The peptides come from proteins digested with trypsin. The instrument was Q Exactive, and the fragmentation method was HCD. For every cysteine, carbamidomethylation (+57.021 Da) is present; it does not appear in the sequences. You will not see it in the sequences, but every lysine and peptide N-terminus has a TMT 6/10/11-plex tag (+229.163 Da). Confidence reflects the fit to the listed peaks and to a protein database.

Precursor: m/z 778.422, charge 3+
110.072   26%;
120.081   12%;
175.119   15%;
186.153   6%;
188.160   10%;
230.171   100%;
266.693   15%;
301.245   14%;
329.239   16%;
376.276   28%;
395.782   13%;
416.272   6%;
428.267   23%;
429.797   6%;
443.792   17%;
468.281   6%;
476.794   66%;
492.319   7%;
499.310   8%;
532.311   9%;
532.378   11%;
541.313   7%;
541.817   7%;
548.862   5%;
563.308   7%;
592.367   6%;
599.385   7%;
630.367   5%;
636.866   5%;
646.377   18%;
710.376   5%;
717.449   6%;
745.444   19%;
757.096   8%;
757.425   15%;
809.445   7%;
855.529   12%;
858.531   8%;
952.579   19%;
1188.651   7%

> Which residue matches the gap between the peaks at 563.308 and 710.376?
The distance between the peaks is 147.068, which fits the residue mass of phenylalanine (F), 147.068.

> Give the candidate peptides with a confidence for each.
VSM(+15.99)FVLGTGDEPPPEKR [very high, 99%]

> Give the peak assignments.
F immonium: 120.081
y1+: 175.119
whole tag: 230.171
y2++: 266.693
a1+: 301.245
b1+: 329.239
b2+: 416.272
y5++: 428.267
y6-NH3++: 468.281
y6++: 476.794
b3-CH4SO+: 499.310
y7-H2O++: 532.311
y2+: 532.378
y7++: 541.313
y7++ isotope: 541.817
b3+: 563.308
b4-CH4SO+: 646.377
b4+: 710.376
b5-CH4SO+: 745.444
precursor-CH4SO+++: 757.096
precursor-CH4SO+++ isotope: 757.425
b5+: 809.445
y5+: 855.529
b6-CH4SO+: 858.531
y6+: 952.579
b10-CH4SO+: 1188.651